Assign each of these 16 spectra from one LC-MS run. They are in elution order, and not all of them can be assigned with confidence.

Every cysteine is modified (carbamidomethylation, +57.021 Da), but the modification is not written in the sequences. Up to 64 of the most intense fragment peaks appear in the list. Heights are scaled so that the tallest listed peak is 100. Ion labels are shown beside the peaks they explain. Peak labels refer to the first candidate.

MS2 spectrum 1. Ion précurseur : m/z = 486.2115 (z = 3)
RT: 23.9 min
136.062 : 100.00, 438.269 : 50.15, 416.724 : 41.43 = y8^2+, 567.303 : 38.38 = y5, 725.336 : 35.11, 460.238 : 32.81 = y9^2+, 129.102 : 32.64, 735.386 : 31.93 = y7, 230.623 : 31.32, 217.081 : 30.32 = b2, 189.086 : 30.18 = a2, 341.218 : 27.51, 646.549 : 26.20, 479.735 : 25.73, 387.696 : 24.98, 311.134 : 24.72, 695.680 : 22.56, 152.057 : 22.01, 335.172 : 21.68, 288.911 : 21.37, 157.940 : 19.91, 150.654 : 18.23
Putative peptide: SEPS[+79.9663]GSPPAPAHSR
Reliability: weak
Close rivals: SEPSGS[+79.9663]PPAPAHSR, very weak; S[+79.9663]EPSGSPPAPAHSR, very weak
These differ only in where the modification sits.
Taxon: Homo sapiens

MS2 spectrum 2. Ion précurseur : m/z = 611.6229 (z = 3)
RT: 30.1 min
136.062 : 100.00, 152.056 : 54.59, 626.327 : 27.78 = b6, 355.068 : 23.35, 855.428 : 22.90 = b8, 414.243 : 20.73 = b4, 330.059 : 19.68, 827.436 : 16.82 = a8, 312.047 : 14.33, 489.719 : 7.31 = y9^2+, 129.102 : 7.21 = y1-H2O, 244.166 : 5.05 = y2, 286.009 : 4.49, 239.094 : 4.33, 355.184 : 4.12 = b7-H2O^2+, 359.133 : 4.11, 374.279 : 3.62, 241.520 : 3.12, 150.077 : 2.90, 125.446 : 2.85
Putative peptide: RGSLPDTQPSQGPST[+79.9663]PK
Reliability: weak
Close rivals: RGSLPDTQPSQGPS[+79.9663]TPK, very weak; RGSLPDTQPS[+79.9663]QGPSTPK, very weak
These differ only in where the modification sits.
Taxon: Homo sapiens

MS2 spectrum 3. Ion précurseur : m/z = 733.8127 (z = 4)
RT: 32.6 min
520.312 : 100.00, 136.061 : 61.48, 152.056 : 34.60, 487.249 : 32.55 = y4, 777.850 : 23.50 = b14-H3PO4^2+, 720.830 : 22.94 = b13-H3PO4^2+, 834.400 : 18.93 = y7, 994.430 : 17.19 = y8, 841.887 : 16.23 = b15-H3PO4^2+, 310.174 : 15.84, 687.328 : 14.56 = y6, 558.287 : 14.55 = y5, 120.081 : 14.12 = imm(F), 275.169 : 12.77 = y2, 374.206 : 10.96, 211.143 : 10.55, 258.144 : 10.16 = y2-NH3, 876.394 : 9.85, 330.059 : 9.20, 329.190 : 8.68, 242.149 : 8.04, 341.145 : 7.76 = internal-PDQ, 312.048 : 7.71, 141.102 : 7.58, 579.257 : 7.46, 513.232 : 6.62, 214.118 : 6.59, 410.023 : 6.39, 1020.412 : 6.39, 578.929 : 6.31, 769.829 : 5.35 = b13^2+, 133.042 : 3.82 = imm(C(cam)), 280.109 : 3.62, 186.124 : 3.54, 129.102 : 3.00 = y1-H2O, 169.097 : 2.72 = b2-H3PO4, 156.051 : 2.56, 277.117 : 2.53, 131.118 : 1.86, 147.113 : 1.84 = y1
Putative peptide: S[+79.9663]VEDVRPHHTDANNQSACFEAPDQK
Reliability: moderate
Close rivals: SVEDVRPHHT[+79.9663]DANNQSACFEAPDQK, very weak
These differ only in where the modification sits.
Taxon: Homo sapiens

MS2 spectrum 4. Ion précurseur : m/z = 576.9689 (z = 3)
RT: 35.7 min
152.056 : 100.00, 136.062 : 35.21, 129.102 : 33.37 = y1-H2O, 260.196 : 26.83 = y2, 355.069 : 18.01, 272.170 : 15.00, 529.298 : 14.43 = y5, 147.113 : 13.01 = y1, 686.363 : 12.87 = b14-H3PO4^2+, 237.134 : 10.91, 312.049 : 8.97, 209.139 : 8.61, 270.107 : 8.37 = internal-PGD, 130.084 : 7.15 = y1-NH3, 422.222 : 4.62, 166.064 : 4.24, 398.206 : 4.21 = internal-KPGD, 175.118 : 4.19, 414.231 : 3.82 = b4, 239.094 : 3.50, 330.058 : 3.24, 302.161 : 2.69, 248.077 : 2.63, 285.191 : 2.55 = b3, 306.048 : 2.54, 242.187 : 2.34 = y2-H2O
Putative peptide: KGVEPSPS[+79.9663]PIKPGDIK
Reliability: weak
Close rivals: KGVEPS[+79.9663]PSPIKPGDIK, weak
These differ only in where the modification sits.
Taxon: Homo sapiens

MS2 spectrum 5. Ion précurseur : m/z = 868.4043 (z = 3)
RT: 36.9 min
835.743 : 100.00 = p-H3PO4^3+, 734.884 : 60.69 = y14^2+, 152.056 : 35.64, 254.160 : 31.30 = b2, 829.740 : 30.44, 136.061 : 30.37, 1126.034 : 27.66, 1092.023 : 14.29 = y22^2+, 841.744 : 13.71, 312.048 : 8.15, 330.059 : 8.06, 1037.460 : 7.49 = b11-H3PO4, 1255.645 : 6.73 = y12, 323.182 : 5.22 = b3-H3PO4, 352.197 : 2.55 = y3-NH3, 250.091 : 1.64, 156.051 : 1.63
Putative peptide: RPS[+79.9663]GTGTGPEDGRPSLGSPYGQPPR
Reliability: weak

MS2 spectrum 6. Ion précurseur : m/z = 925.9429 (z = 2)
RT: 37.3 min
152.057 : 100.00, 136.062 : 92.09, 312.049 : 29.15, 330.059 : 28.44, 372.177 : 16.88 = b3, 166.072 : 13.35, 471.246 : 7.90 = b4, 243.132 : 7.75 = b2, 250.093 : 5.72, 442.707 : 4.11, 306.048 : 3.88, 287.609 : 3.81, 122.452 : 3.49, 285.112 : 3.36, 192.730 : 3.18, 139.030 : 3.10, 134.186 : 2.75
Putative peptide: IEEVLSPEGSPSKS[+79.9663]PSK
Reliability: very weak
Close rivals: IEEVLSPEGS[+79.9663]PSKSPSK, very weak; IEEVLSPEGSPSKSPS[+79.9663]K, very weak; IEEVLSPEGSPS[+79.9663]KSPSK, very weak
These differ only in where the modification sits.

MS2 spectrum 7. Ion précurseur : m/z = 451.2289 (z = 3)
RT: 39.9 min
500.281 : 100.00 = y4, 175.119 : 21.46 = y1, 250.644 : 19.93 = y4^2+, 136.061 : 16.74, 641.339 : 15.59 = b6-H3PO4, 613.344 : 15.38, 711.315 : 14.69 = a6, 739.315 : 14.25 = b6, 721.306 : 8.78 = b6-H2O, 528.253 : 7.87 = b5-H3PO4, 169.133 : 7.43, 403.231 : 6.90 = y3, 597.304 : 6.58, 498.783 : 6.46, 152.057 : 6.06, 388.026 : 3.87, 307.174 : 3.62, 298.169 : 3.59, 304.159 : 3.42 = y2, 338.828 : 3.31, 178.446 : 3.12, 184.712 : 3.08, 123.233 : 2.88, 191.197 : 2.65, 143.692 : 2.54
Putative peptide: NRTS[+79.9663]SIIPVER
Reliability: weak
Close rivals: NRT[+79.9663]SSIIPVER, very weak; NRTSS[+79.9663]IIPVER, very weak
These differ only in where the modification sits.
Taxon: Homo sapiens

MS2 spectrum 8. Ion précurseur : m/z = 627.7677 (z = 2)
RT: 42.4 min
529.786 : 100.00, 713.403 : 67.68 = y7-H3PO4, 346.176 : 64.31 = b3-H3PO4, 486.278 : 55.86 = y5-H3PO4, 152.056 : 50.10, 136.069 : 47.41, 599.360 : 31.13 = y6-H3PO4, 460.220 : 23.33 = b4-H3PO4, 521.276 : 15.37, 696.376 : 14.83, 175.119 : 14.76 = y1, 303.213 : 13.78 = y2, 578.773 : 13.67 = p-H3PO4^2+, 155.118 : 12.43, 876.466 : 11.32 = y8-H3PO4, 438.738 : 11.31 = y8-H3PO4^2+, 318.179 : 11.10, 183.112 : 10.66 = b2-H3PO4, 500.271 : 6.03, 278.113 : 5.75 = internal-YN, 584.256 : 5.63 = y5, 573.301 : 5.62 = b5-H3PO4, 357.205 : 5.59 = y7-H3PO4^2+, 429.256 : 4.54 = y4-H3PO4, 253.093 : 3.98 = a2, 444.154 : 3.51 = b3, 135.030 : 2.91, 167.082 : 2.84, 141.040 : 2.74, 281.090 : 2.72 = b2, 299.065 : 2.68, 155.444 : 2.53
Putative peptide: S[+79.9663]LYNLGGS[+79.9663]KR
Reliability: very strong
Taxon: Homo sapiens

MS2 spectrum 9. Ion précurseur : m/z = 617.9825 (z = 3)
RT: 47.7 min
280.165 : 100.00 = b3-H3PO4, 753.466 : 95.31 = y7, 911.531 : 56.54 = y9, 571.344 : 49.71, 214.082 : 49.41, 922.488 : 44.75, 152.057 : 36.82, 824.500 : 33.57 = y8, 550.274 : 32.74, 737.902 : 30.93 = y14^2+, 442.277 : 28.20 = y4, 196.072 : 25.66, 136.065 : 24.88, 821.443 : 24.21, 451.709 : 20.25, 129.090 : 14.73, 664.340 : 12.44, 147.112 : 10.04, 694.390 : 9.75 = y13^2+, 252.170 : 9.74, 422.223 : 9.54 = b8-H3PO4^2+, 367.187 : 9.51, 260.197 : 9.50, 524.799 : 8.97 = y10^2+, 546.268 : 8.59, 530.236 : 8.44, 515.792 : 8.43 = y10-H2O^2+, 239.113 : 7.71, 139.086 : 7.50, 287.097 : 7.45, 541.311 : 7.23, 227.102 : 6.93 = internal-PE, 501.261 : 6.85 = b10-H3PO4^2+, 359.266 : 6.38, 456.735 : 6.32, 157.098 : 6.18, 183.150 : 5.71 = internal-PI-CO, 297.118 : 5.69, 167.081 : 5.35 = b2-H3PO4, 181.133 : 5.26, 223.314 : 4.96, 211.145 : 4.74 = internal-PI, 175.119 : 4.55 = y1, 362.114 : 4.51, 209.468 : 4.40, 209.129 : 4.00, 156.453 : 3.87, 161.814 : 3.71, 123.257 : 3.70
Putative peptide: S[+79.9663]PISPELHSAPLTPVAR
Reliability: very strong
Taxon: Homo sapiens

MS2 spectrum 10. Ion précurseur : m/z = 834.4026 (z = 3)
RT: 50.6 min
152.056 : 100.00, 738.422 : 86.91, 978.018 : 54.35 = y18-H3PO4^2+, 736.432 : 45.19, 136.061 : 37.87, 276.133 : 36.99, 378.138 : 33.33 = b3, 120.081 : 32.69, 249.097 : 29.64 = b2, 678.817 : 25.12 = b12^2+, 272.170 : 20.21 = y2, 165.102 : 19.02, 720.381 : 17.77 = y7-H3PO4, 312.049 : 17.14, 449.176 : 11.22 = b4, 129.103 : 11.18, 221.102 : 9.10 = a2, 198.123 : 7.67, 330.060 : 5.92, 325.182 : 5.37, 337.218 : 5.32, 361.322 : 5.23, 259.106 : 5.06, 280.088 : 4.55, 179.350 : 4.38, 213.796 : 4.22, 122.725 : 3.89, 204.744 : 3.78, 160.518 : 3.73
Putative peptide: [-17.0265]-QHEAPSNRPLNELLTPQGPS[+79.9663]PR
Reliability: strong
Taxon: Homo sapiens

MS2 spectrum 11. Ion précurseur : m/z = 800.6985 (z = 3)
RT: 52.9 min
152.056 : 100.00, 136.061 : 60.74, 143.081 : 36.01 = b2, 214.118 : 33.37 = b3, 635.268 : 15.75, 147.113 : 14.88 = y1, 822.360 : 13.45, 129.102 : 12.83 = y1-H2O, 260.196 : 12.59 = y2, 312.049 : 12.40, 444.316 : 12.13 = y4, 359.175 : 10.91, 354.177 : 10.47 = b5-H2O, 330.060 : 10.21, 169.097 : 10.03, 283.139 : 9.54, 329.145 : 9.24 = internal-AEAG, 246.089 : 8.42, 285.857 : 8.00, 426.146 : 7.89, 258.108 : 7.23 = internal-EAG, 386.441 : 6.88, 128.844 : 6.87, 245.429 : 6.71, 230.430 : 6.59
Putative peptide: AAAASAAEAGIATTGTEDS[+79.9663]DDALLK
Reliability: very weak
Close rivals: AAAASAAEAGIATTGT[+79.9663]EDSDDALLK, very weak; AAAASAAEAGIATT[+79.9663]GTEDSDDALLK, very weak; AAAASAAEAGIAT[+79.9663]TGTEDSDDALLK, very weak
These differ only in where the modification sits.

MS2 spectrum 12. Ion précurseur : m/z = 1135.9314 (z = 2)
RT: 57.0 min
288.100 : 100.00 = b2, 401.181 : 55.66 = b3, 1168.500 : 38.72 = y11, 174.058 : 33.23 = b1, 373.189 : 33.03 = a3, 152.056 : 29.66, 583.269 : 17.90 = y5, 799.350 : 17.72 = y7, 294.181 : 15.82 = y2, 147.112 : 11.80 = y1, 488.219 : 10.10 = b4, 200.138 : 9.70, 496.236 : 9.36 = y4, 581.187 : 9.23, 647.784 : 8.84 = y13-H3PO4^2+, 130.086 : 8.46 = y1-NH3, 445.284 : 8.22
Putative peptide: [+42.0106]-MNISGSSCGS[+79.9663]PNSADTSSDFK
Reliability: weak
Close rivals: [+42.0106]-MNISGS[+79.9663]SCGSPNSADTSSDFK, very weak; [+42.0106]-MNISGSS[+79.9663]CGSPNSADTSSDFK, very weak
These differ only in where the modification sits.
Taxon: Homo sapiens

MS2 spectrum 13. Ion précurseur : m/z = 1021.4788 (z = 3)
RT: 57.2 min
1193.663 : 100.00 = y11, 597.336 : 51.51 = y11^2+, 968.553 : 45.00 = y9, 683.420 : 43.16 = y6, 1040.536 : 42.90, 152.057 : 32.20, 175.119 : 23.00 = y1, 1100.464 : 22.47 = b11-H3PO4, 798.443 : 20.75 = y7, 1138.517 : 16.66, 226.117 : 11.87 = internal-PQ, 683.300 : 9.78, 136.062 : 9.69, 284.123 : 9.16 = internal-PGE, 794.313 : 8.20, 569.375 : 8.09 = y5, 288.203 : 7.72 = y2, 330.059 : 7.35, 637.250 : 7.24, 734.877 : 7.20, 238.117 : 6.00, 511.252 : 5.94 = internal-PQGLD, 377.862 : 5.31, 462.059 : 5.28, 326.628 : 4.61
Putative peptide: [-17.0265]-QPPGTQQSHSS[+79.9663]PGEITSSPQGLDNPALLR
Reliability: very weak
Close rivals: [-17.0265]-QPPGTQQSHS[+79.9663]SPGEITSSPQGLDNPALLR, very weak; [-17.0265]-QPPGTQQSHSSPGEITSS[+79.9663]PQGLDNPALLR, very weak; [-17.0265]-QPPGTQQS[+79.9663]HSSPGEITSSPQGLDNPALLR, very weak
These differ only in where the modification sits.

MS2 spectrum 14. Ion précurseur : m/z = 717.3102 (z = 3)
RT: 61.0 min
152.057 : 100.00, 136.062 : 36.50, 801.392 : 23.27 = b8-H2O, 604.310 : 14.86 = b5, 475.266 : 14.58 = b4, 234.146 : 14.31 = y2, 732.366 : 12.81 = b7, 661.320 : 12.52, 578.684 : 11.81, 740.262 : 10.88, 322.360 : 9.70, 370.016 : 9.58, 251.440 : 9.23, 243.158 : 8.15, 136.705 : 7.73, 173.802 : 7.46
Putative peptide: [-17.0265]-QLHLEGASLELS[+79.9663]DDDTESK
Reliability: very weak
Close rivals: [-17.0265]-QLHLEGAS[+79.9663]LELSDDDTESK, very weak; [-17.0265]-QLHLEGASLELSDDDT[+79.9663]ESK, very weak
These differ only in where the modification sits.
Taxon: Homo sapiens

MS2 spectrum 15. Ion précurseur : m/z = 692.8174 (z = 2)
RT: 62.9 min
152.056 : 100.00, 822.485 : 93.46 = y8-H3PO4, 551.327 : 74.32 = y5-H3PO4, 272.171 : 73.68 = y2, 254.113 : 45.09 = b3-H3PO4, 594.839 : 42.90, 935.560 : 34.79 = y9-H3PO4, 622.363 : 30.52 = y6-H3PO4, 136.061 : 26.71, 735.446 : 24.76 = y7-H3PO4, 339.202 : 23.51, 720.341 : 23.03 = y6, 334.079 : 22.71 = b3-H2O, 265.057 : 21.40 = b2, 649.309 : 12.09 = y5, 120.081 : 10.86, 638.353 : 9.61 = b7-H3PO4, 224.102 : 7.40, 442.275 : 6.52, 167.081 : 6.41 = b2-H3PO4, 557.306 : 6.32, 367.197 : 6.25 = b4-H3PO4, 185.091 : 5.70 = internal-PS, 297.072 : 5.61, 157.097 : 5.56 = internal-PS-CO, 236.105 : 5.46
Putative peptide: S[+79.9663]PSLSLAPLS[+79.9663]PR
Reliability: strong
Close rivals: SPS[+79.9663]LSLAPLS[+79.9663]PR, very weak
These differ only in where the modification sits.
Taxon: Homo sapiens

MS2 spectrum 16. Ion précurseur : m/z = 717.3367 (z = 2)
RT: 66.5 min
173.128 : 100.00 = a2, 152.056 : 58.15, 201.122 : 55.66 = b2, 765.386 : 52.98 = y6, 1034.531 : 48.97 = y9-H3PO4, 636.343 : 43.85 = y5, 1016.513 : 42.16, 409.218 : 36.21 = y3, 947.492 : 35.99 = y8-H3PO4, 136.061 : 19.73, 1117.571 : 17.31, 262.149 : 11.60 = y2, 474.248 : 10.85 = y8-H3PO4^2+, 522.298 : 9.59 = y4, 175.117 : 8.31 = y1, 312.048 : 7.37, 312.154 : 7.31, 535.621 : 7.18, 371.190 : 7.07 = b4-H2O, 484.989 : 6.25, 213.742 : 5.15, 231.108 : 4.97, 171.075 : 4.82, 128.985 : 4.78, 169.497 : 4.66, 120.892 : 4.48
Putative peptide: SLTSS[+79.9663]LENIFSR
Reliability: very strong
Taxon: Homo sapiens

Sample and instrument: Sample source (organism): Homo sapiens. The proteins were cleaved with trypsin. The spectra were recorded on Q Exactive Plus.